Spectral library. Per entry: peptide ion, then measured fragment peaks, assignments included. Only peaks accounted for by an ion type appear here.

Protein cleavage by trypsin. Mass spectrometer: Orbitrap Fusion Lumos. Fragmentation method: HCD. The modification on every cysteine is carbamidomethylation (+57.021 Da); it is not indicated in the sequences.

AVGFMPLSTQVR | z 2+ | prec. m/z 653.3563
    120.0813  78 <imm. F>
    143.1188  107 <a2>
    171.1136  75 <b2>
    175.1197  40 <y1>
    228.1349  107 <b3>
    336.1388  47 <internal-GFM>
    347.2088  137 <a4>
    375.2037  92 <b4>
    400.7361  115 <y7²⁺>
    466.2603  53 <y8²⁺>
    478.2505  37 <a5>
    506.2446  30 <b5>
    590.3305  61 <y5>
    703.4083  34 <y6>
    800.4658  999 <y7>
    931.5080  274 <y8>
    1135.6005  238 <y10>
Match probability: 0.99